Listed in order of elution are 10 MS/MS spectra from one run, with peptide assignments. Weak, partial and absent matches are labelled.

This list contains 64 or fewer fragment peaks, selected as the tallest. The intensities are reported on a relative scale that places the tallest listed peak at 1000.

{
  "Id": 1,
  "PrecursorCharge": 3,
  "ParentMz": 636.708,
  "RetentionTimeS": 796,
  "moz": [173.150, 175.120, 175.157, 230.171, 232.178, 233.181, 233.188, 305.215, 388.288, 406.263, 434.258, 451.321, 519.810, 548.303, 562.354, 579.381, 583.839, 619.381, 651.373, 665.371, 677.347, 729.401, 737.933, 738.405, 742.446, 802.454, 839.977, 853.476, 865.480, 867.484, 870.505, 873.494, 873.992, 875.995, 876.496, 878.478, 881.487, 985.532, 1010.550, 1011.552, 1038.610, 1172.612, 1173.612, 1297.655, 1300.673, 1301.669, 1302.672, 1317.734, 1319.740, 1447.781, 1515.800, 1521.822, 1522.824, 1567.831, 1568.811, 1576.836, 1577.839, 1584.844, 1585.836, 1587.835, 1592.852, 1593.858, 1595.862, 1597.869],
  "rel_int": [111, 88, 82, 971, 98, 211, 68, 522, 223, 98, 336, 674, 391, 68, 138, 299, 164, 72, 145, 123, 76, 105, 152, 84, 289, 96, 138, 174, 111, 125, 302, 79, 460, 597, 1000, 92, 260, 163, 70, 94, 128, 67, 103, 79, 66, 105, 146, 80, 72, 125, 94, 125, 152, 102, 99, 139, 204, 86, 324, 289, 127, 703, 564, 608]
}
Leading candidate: (tmtpro)-EGK(tmtpro)DQYQK(tmtpro)
Reliability: 0.99
PTMs: a TMTpro tag on the N-terminus, a TMTpro tag on K3 and a TMTpro tag on K8
Intensity explained: 29%
Source protein: Glutathione S-transferase (Gstp3, Q8VC73)
Species: Mus musculus
Measured neutral mass: 1907.102 Da
Residues whose order the peaks leave open: G2-K3
Peak identities: y1 (451.32), y2 (579.38), y3 (742.45), y4 (870.51), y5 (985.53), y7++ (737.93), b1 (434.26), b4 (1038.61), b4++ (519.81), b5++ (583.84), b6++ (665.37), b7++ (729.40), y2-NH3 (562.35), y4-NH3 (853.48), a1 (406.26), cleaved tag (305.22)

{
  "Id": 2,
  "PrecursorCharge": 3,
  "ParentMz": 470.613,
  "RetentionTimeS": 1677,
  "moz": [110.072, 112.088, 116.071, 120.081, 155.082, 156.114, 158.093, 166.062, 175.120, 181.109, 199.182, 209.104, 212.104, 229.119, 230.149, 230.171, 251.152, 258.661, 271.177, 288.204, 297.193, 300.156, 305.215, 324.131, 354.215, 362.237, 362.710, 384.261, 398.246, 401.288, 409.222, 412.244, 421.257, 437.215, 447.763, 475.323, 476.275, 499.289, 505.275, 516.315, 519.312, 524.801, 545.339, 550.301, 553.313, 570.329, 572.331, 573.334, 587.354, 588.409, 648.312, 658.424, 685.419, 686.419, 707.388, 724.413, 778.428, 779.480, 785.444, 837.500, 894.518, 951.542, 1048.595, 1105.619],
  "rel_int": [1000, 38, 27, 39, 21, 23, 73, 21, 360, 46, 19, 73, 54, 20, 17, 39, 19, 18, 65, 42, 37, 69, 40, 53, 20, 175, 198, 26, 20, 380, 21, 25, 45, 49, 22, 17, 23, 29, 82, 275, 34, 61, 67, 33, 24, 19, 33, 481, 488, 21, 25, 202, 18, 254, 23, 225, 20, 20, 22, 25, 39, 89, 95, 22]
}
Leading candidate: (tmtpro)-GPGVNTEK(tmtpro)
Reliability: 0.70
Also possible: other - 0.30
Measured neutral mass: 1408.817 Da
Peak identities: y5 (894.52), y5++ (447.76), y6 (951.54), y6++ (476.28), y7 (1048.60), y7++ (524.80), b1 (362.24), b3 (516.32), y4-NH3 (778.43), cleaved tag (305.22)

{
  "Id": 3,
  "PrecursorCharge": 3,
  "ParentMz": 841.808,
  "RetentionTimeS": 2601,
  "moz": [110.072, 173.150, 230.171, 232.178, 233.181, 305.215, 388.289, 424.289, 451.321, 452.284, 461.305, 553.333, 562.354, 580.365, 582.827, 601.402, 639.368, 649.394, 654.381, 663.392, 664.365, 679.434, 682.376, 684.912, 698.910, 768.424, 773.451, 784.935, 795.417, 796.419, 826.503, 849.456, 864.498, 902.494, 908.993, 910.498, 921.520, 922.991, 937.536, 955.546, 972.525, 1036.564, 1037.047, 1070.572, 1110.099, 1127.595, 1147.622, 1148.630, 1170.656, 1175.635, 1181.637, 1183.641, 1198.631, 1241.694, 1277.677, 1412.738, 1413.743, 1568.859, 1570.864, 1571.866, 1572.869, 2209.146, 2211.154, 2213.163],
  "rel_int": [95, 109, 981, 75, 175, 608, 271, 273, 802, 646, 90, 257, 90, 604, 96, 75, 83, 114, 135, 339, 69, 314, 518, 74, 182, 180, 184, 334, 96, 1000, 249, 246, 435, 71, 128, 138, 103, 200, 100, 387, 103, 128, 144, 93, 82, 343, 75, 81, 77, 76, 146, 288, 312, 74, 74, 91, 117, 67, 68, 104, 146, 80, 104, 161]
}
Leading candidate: (tmtpro)-FTENPK(tmtpro)AGDEFVEK(tmtpro)
Reliability: 0.99
PTMs: a TMTpro tag on the N-terminus, a TMTpro tag on K6 and a TMTpro tag on K14
Intensity explained: 69%
Source protein: Hydroxyacyl-coenzyme A dehydrogenase, mitochondrial (Hadh, Q61425)
Species: Mus musculus
Measured neutral mass: 2522.402 Da
Residues whose order the peaks leave open: P5-K6
Peak identities: y1 (451.32), y2 (580.37), y3 (679.43), y4 (826.50), y5 (955.55), y6 (1070.57), y7 (1127.60), y8 (1198.63), y10++ (864.50), y11++ (921.52), y13++ (1036.56), b1 (452.28), b2 (553.33), b3 (682.38), b4 (796.42), b6++ (663.39), b7++ (698.91), b9 (1568.86), b9++ (784.94), b10++ (849.46), b11++ (922.99), b12++ (972.53), b13++ (1037.05), y2-H2O (562.35), y5-H2O (937.54), b3-H2O (664.37), a1 (424.29), a3 (654.38), a4 (768.42), PK(tmtpro)A internal (601.40), ENPK(tmtpro) internal (773.45), PK(tmtpro)AGDE internal (902.49), cleaved tag (305.22)

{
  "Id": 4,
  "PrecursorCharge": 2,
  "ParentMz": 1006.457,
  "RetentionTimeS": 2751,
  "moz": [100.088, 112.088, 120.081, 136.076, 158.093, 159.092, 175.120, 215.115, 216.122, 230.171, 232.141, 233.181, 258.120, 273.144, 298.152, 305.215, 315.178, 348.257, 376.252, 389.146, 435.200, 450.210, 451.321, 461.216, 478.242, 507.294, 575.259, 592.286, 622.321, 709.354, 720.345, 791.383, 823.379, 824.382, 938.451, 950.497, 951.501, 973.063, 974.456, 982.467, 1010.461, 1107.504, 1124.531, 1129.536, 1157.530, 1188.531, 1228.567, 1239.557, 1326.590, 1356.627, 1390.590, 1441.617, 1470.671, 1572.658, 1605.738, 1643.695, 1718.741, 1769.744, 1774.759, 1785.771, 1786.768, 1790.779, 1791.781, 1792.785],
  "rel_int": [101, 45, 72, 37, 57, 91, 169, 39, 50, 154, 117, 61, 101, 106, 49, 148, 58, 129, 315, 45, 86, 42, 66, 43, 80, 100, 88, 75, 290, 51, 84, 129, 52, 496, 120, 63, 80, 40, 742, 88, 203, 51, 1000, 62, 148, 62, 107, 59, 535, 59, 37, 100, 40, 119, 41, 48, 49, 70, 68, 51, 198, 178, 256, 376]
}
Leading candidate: (tmtpro)-AMDSDWFAQNYM(ox)GR
Reliability: 0.99
PTMs: a TMTpro tag on the N-terminus and oxidation on M12
Intensity explained: 71%
Source protein: Trifunctional enzyme subunit beta, mitochondrial (Hadhb, Q99JY0)
Species: Mus musculus
Measured neutral mass: 2010.899 Da
Residues whose order the peaks leave open: Y11-M12
Peak identities: y1 (175.12), y2 (232.14), y9 (1188.53), y11 (1390.59), b1 (376.25), b2 (507.29), b3 (622.32), b4 (709.35), b5 (824.38), b6 (1010.46), b7 (1157.53), b8 (1228.57), b9 (1356.63), b10 (1470.67), y1-NH3 (158.09), y2-NH3 (215.12), y3-CH4SO (315.18), y4-CH4SO (478.24), y5-CH4SO (592.29), y6-CH4SO (720.35), y7-CH4SO (791.38), y8-CH4SO (938.45), y9-CH4SO (1124.53), y10-CH4SO (1239.56), y11-CH4SO (1326.59), y12-CH4SO (1441.62), y13-CH4SO (1572.66), a1 (348.26), a6 (982.47), a7 (1129.54), precursor-CH4SO++ (974.46), SDW internal (389.15), FAQN internal (461.22), immonium R-NH3 (112.09), immonium F (120.08), immonium Y (136.08), immonium W (159.09), cleaved tag (305.22)

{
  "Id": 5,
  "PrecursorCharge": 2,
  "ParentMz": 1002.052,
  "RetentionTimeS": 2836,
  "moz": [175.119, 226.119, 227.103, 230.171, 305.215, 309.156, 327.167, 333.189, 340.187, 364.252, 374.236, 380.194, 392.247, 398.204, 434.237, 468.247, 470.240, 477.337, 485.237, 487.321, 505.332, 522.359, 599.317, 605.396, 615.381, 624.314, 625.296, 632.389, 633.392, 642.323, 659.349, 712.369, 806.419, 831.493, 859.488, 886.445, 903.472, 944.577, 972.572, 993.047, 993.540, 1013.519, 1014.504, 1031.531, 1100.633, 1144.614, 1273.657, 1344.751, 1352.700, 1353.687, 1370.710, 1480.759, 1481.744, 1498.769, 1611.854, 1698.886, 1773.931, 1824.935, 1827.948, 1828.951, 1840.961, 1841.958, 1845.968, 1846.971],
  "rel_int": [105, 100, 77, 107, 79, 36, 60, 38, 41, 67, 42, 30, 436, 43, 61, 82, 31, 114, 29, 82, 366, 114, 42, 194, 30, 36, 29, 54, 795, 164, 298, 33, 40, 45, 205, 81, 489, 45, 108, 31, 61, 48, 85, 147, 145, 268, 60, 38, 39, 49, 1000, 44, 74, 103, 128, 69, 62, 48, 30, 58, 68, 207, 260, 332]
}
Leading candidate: (tmtpro)-SLQPEIQPFPQTASR
Reliability: 0.99
PTMs: a TMTpro tag on the N-terminus
Intensity explained: 81%
Source protein: Histidine-rich glycoprotein (Hrg, Q9ESB3)
Species: Mus musculus
Measured neutral mass: 2002.089 Da
Residues whose order the peaks leave open: P10-Q11, A13-S14
Peak identities: y1 (175.12), y3 (333.19), y4 (434.24), y6 (659.35), y7 (806.42), y8 (903.47), y9 (1031.53), y10 (1144.61), y11 (1273.66), y12 (1370.71), y13 (1498.77), y14 (1611.85), b1 (392.25), b2 (505.33), b3 (633.39), b5 (859.49), b6 (972.57), b7 (1100.63), b9 (1344.75), y6-NH3 (642.32), y8-NH3 (886.45), y9-H2O (1013.52), y9-NH3 (1014.50), y12-H2O (1352.70), y12-NH3 (1353.69), y13-H2O (1480.76), y13-NH3 (1481.74), b2-H2O (487.32), b3-H2O (615.38), a1 (364.25), a2 (477.34), a3 (605.40), a5 (831.49), a6 (944.58), precursor-H2O++ (993.05), precursor-NH3++ (993.54), QP internal (226.12), PE internal (227.10), PQT-H2O internal (309.16), PQT internal (327.17), PEI internal (340.19), PQTA internal (398.20), LQPE internal (468.25), QPFP internal (470.24), PQTAS internal (485.24), PEIQPF internal (712.37), cleaved tag (305.22)

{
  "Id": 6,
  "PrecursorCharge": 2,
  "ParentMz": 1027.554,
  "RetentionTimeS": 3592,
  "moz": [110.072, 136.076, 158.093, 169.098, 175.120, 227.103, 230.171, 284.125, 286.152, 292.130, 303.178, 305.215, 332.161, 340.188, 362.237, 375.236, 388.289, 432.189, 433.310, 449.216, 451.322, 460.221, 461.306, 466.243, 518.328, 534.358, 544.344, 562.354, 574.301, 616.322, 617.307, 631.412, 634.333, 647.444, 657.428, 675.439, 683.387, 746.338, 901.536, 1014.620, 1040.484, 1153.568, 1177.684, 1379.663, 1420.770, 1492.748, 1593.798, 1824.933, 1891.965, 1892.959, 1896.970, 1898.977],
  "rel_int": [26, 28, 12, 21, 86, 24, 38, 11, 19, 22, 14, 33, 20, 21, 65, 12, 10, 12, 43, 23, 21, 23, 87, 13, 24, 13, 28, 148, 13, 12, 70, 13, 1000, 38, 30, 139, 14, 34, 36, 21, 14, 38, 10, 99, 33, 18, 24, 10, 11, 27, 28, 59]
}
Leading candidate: (tmtpro)-GVTLPELYQDPAYQR
Reliability: 0.99
PTMs: a TMTpro tag on the N-terminus
Intensity explained: 88%
Source protein: Carnitine O-palmitoyltransferase 2, mitochondrial (Cpt2, P52825)
Species: Mus musculus
Measured neutral mass: 2053.093 Da
Residues whose order the peaks leave open: P5-E6, Q9-D10, P11-A12
Peak identities: y1 (175.12), y2 (303.18), y3 (466.24), y5 (634.33), y8 (1040.48), y9 (1153.57), y11 (1379.66), y12 (1492.75), y13 (1593.80), b1 (362.24), b2 (461.31), b3 (562.35), b4 (675.44), b6 (901.54), b7 (1014.62), b8 (1177.68), b10 (1420.77), y1-NH3 (158.09), y2-NH3 (286.15), y3-NH3 (449.22), y5-NH3 (617.31), b3-H2O (544.34), b4-H2O (657.43), a2 (433.31), a3 (534.36), a4 (647.44), PA internal (169.10), PE internal (227.10), DPA internal (284.13), YQ internal (292.13), PAY internal (332.16), LPE internal (340.19), PAYQ internal (460.22), PELYQD internal (746.34), immonium Y (136.08), cleaved tag (305.22)

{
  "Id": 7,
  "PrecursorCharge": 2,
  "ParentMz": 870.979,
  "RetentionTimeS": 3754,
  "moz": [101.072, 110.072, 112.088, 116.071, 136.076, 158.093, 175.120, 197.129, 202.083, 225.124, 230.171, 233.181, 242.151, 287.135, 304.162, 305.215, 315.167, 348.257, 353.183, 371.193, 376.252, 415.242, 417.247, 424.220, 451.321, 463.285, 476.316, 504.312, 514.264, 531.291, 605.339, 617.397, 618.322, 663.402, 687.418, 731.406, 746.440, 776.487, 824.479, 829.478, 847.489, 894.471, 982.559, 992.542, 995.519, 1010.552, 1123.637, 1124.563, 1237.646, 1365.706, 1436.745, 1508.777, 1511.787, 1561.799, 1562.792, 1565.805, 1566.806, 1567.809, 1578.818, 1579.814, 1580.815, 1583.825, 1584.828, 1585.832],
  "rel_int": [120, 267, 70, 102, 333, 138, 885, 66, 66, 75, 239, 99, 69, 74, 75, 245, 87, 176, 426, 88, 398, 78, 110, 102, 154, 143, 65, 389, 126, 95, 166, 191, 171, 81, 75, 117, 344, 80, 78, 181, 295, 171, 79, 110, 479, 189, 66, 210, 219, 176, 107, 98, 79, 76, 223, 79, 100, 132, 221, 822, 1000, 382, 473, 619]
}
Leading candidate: (tmtpro)-AQLETYISNLER
Reliability: 0.99
PTMs: a TMTpro tag on the N-terminus
Intensity explained: 53%
Source protein: Polypeptide N-acetylgalactosaminyltransferase 4 (Galnt4, O08832)
Species: Mus musculus
Measured neutral mass: 1739.943 Da
Residues whose order the peaks leave open: none
Peak identities: y1 (175.12), y2 (304.16), y3 (417.25), y4 (531.29), y5 (618.32), y6 (731.41), y7 (894.47), y8 (995.52), y9 (1124.56), y10 (1237.65), y11 (1365.71), b1 (376.25), b2 (504.31), b3 (617.40), b4 (746.44), b5 (847.49), b6 (1010.55), b7 (1123.64), y1-NH3 (158.09), y2-NH3 (287.14), y4-NH3 (514.26), b5-H2O (829.48), b6-H2O (992.54), a1 (348.26), a2 (476.32), a6 (982.56), SN internal (202.08), QL internal (242.15), ISN internal (315.17), QLE-H2O internal (353.18), QLE internal (371.19), immonium Q (101.07), immonium R-NH3 (112.09), immonium Y (136.08), cleaved tag (305.22)

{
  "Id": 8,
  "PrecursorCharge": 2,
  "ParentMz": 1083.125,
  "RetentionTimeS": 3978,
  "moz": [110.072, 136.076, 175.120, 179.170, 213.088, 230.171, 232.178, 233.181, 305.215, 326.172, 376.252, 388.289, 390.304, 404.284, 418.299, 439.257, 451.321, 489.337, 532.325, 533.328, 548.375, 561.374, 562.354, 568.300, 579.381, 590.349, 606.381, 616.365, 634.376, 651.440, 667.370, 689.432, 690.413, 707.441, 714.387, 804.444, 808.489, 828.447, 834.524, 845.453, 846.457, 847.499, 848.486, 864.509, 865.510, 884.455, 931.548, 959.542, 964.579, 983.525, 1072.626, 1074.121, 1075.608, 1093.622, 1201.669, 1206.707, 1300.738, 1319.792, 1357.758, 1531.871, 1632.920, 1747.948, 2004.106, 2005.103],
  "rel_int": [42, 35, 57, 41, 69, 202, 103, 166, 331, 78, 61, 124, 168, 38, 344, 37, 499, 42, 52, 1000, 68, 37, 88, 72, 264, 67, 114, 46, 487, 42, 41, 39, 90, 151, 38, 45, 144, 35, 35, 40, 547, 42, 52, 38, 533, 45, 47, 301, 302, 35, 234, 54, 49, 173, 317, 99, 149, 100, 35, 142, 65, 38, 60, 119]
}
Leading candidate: (tmtpro)-LDTPDLLEVGTQQK(tmtpro)
Reliability: 0.99
PTMs: a TMTpro tag on the N-terminus and a TMTpro tag on K14
Intensity explained: 82%
Source protein: Intercellular adhesion molecule 1 (Icam1, P13597)
Species: Mus musculus
Measured neutral mass: 2164.235 Da
Residues whose order the peaks leave open: P4-D5
Peak identities: y1 (451.32), y2 (579.38), y3 (707.44), y4 (808.49), y5 (865.51), y6 (964.58), y7 (1093.62), y8 (1206.71), y9 (1319.79), y11 (1531.87), y12 (1632.92), y13 (1747.95), b1 (418.30), b2 (533.33), b3 (634.38), b5 (846.46), b6 (959.54), b7 (1072.63), b8 (1201.67), b9 (1300.74), b10 (1357.76), y2-H2O (561.37), y2-NH3 (562.35), y3-H2O (689.43), y3-NH3 (690.41), y5-H2O (847.50), y5-NH3 (848.49), y7-H2O (1075.61), b3-H2O (616.37), b5-H2O (828.45), a1 (390.30), a3 (606.38), a6 (931.55), precursor-H2O++ (1074.12), PD internal (213.09), PDL internal (326.17), PDLL internal (439.26), PDLLE internal (568.30), PDLLEV internal (667.37), cleaved tag (305.22)

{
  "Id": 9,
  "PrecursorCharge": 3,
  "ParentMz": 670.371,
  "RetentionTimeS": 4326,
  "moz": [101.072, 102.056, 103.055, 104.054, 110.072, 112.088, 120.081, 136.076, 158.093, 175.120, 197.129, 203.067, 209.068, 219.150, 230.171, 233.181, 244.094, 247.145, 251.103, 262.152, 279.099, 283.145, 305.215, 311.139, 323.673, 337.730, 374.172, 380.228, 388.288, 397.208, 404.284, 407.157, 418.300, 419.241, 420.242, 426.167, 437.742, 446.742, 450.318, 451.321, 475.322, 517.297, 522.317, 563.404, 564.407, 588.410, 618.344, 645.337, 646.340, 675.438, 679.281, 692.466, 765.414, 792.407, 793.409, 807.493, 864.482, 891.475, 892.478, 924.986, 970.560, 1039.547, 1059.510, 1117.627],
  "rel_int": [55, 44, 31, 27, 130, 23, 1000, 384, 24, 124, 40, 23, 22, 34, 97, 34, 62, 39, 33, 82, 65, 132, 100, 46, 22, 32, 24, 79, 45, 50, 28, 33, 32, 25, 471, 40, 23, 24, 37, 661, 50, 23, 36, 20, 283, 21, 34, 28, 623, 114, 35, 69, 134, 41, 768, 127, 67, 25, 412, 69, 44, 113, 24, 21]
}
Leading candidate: (tmtpro)-DPEFVFYDQLK(tmtpro)
Reliability: 0.99
PTMs: a TMTpro tag on the N-terminus and a TMTpro tag on K11
Intensity explained: 81%
Source protein: BOS complex subunit NCLN (Ncln, Q8VCM8)
Species: Mus musculus
Measured neutral mass: 2008.091 Da
Residues whose order the peaks leave open: none
Peak identities: y1 (451.32), y2 (564.41), y3 (692.47), y4 (807.49), y5 (970.56), y6 (1117.63), b1 (420.24), b2 (517.30), b3 (646.34), b4 (793.41), b5 (892.48), b6 (1039.55), y3-NH3 (675.44), a3 (618.34), a4 (765.41), a5 (864.48), FV-CO internal (219.15), DQ internal (244.09), FV internal (247.15), YD-CO internal (251.10), YD internal (279.10), FY-CO internal (283.15), FY internal (311.14), PEF internal (374.17), YDQ internal (407.16), FYD internal (426.17), immonium Q (101.07), immonium E (102.06), immonium F (120.08), immonium Y (136.08), cleaved tag (305.22)

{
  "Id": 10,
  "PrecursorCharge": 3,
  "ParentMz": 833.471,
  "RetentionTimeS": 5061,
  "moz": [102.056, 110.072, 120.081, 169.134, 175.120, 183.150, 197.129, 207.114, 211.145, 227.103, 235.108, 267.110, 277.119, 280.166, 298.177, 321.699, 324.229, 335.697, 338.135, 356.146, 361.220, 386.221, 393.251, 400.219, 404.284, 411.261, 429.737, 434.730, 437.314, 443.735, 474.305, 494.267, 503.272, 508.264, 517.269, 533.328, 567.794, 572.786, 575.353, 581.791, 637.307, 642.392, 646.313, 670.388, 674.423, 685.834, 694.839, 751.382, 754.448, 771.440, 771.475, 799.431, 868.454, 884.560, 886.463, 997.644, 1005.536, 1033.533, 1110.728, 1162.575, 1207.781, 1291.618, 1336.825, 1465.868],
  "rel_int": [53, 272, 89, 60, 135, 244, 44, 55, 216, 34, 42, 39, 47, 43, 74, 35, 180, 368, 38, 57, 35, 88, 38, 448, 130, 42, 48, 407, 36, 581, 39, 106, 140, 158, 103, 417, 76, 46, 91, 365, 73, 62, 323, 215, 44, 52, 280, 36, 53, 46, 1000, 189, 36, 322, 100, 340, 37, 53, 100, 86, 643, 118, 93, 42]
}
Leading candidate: (tmtpro)-VEHESFEEPILLPVTLSVR
Reliability: 0.99
PTMs: a TMTpro tag on the N-terminus
Intensity explained: 95%
Source protein: Nectin-2 (Nectin2, P32507)
Species: Mus musculus
Measured neutral mass: 2497.391 Da
Residues whose order the peaks leave open: S17-V18
Peak identities: y1 (175.12), y3 (361.22), y4 (474.31), y5 (575.35), y6 (674.42), y7 (771.48), y8 (884.56), y9 (997.64), y10 (1110.73), y11 (1207.78), y12 (1336.83), y13 (1465.87), b1 (404.28), b2 (533.33), b3 (670.39), b3++ (335.70), b4 (799.43), b4++ (400.22), b5 (886.46), b5++ (443.74), b6 (1033.53), b6++ (517.27), b7 (1162.58), b7++ (581.79), b8 (1291.62), b8++ (646.31), b9++ (694.84), b10++ (751.38), y7-NH3 (754.45), b5-H2O (868.45), b5-H2O++ (434.73), b6-H2O++ (508.26), b7-H2O++ (572.79), b8-H2O++ (637.31), b9-H2O++ (685.83), a3 (642.39), a4 (771.44), a6 (1005.54), PV-CO internal (169.13), PI-CO internal (183.15), PV internal (197.13), SF-CO internal (207.11), PI internal (211.15), EP internal (227.10), SF internal (235.11), EH internal (267.11), FE internal (277.12), PVT-H2O internal (280.17), PVT internal (298.18), PIL internal (324.23), EEP-H2O internal (338.14), EEP internal (356.15), LPVT internal (411.26), PILL internal (437.31), immonium E (102.06), immonium H (110.07), immonium F (120.08)

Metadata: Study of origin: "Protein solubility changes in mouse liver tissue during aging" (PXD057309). This sample is of Mus musculus origin. The study examines how protein solubility changes in mouse liver with age, profiling soluble and insoluble (insolubilome) protein fractions. Liver tissue fractions from mice of different ages were TMT 18-plex labelled, pooled and fractionated, so each run holds all conditions. Experimental condition: run type: fraction series; material: liver; fraction: 40. Proteins were digested with trypsin. The instrument was Orbitrap Exploris 480, and the fragmentation method was HCD.